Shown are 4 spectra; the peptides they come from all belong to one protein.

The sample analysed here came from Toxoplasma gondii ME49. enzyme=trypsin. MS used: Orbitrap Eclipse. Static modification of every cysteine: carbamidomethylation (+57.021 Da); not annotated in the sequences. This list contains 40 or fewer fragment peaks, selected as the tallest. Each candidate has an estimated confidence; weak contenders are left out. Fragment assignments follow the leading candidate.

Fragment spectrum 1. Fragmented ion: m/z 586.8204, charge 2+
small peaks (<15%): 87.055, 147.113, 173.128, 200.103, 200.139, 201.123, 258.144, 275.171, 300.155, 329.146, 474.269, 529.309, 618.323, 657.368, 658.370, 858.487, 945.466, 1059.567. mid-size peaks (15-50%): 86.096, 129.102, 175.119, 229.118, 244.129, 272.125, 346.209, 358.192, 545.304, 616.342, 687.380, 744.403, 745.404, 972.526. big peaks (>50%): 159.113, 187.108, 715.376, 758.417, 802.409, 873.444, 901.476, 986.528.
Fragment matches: 147.113 -> y1 +K | 275.171 -> y2 +Q | 346.209 -> y3 +A | 474.269 -> y4 +Q | 545.304 -> y5 +A | 616.342 -> y6 +A | 687.380 -> y7 +A | 758.417 -> y8 +A | 873.444 -> y9 +D | 986.528 -> y10 +L | 187.108 -> b2 +SV | 129.102 -> y1-H2O | 258.144 -> y2-NH3 | 159.113 -> a2 | 200.103 -> int. AQ | 201.123 -> int. LD-CO | 229.118 -> int. LD | 300.155 -> int. LDA | 329.146 -> int. DAAA | 86.096 -> L/I immonium
Call: SVLDAAAAQAQK [secure]
Likely interfering peptide: DGVVSPGTGLDR (2+), giving 175.119 -> y1 | 272.125 -> b3 | 618.323 -> y6 | 715.376 -> y7 | 802.409 -> y8 | 901.476 -> y9

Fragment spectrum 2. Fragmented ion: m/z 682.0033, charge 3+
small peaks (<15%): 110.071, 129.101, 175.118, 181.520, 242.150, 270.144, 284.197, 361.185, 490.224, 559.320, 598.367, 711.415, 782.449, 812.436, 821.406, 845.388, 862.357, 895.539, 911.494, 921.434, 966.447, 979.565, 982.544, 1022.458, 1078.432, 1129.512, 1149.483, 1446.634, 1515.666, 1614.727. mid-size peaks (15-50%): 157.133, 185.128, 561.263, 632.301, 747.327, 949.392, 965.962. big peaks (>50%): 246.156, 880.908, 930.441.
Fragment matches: 175.118 -> y1 +R | 246.156 -> y2 +A | 361.185 -> y3 +D | 490.224 -> y4 +E | 561.263 -> y5 +A | 632.301 -> y6 +A | 747.327 -> y7 +D | 862.357 -> y8 +D | 949.392 -> y9 +S | 1078.432 -> y10 +E | 1149.483 -> y11 +A | 1446.634 -> y14 +PSL | 845.388 -> y16++ +SR | 880.908 -> y17++ +A | 930.441 -> y18++ +V | 965.962 -> y19++ +A | 185.128 -> b2 +LA | 284.197 -> b3 +V | 598.367 -> b6 +ASR | 782.449 -> b8 +PS | 895.539 -> b9 +L | 921.434 -> y18-H2O++ | 157.133 -> a2 | 242.150 -> int. AVA
Call: LAVASRPSLAESDDAAEDAR [secure]

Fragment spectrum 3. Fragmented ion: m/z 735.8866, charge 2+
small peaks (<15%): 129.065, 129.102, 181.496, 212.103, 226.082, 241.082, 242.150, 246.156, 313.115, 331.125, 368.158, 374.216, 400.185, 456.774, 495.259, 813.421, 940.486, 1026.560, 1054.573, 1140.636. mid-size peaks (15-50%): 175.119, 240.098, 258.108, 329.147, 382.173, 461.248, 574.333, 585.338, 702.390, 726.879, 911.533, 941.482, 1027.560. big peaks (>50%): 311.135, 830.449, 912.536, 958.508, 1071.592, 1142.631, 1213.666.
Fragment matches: 175.119 -> y1 +R | 246.156 -> y2 +A | 374.216 -> y3 +Q | 461.248 -> y4 +S | 574.333 -> y5 +L | 702.390 -> y6 +Q | 830.449 -> y7 +Q | 958.508 -> y8 +Q | 1071.592 -> y9 +L | 1142.631 -> y10 +A | 1213.666 -> y11 +A | 258.108 -> b2 +EQ | 329.147 -> b3 +A | 400.185 -> b4 +A | 813.421 -> y7-NH3 | 941.482 -> y8-NH3 | 1054.573 -> y9-NH3 | 240.098 -> b2-H2O | 241.082 -> b2-NH3 | 311.135 -> b3-H2O | 382.173 -> b4-H2O | 495.259 -> b5-H2O | 726.879 -> p-H2O++ | 242.150 -> int. LQ
Call: EQAALQQQLSQAR [secure]

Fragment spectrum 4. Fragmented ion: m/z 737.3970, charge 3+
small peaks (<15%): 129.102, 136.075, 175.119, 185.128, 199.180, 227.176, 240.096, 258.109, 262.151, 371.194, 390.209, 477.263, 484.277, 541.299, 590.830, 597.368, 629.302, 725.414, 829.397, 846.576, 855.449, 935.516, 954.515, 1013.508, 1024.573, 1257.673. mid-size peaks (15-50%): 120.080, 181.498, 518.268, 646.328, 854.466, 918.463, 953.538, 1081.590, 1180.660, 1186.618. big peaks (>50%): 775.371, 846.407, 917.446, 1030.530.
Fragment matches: 175.119 -> y1 +R | 262.151 -> y2 +S | 390.209 -> y3 +Q | 518.268 -> y4 +Q | 646.328 -> y5 +Q | 775.371 -> y6 +E | 846.407 -> y7 +A | 917.446 -> y8 +A | 1030.530 -> y9 +L | 1186.618 -> y11 +GV | 227.176 -> b2 +LI | 484.277 -> b4 +EQ | 597.368 -> b5 +L | 725.414 -> b6 +Q | 854.466 -> b7 +E | 953.538 -> b8 +V | 1024.573 -> b9 +A | 1081.590 -> b10 +G | 1180.660 -> b11 +V | 629.302 -> y5-NH3 | 1013.508 -> y9-NH3 | 855.449 -> y16-NH3++ | 935.516 -> b8-H2O | 199.180 -> a2 | 185.128 -> int. LA | 240.096 -> int. EQ-H2O | 258.109 -> int. EQ | 371.194 -> int. IEQ
Call: LIEQLQEVAGVLAAEQQQSR [secure]

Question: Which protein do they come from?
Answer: Uncharacterized protein (TGME49_254570, S8GSZ6).